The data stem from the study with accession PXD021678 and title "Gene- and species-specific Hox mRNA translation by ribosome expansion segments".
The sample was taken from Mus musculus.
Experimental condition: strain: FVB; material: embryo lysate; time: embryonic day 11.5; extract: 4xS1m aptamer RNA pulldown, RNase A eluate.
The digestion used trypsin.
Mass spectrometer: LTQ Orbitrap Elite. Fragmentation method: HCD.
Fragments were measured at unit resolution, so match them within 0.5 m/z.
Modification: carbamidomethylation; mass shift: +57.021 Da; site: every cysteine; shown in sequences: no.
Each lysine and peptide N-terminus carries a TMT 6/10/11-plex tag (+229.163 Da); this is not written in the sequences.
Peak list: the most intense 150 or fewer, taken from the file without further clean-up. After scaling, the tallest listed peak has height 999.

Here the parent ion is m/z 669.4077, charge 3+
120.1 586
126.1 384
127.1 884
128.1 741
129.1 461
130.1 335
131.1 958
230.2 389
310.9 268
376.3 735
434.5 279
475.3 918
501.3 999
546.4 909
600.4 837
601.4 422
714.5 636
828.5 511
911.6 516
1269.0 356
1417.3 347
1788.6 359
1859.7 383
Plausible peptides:
1) SALVNNTIFASLAVK (99%)
Mods: only the fixed ones
Molecular formula: C86[13C]8H158N20[15N]2O25
Matched intensity: 52%
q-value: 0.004
Protein match: Endoribonuclease Dicer (Dicer1, Q8R418)
Neutral mass: 2005.201 Da
Residues whose order the peaks leave open: S1-L3, I8-L12
Ion assignments:
120.1: immonium F
310.9: b7³⁺
376.3: y1
475.3: y2
501.3: b3
546.4: y3
600.4: b4
601.4: b4 isotope
714.5: b5
828.5: b6